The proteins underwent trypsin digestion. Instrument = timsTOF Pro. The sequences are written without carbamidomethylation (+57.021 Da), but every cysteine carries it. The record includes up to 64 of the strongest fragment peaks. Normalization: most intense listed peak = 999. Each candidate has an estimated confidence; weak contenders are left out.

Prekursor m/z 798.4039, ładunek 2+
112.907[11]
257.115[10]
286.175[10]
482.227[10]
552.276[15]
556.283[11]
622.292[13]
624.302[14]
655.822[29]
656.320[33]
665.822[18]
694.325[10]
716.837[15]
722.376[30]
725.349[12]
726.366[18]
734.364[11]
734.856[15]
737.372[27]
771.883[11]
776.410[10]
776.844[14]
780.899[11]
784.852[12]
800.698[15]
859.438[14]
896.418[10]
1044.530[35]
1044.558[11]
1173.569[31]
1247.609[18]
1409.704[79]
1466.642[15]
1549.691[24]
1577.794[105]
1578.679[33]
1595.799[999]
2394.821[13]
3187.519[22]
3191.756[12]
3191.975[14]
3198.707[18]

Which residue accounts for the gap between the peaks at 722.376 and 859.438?
A residue mass of 137.059, that of histidine (H), matches the observed gap of 137.062.

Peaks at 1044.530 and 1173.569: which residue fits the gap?
Taking the difference yields 129.039, in agreement with glutamate (E), residue mass 129.043.

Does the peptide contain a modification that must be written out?
No modification to report.

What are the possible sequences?
SVVHEGLHNHHTTK
Probability correct: 99%
Alternatives: none in contention

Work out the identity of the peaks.
286.175,b3
552.276,b5
624.302,b11(2+)
655.822,y11(2+)
656.320,y11(2+) iso1
665.822,b12-H2O(2+)
716.837,b13-NH3(2+)
722.376,b7
725.349,b13(2+)
737.372,y6
859.438,b8
1044.530,y9
1173.569,y10
1247.609,b11
1409.704,y12
1595.799,precursor

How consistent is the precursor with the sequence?
The mass error is -2.0 ppm, as the calculated m/z is 798.4055.

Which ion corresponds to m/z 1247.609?
The signal at m/z 1247.609 is annotated b11: the first 11 residues (SVVHEGLHNHH), charge 1+.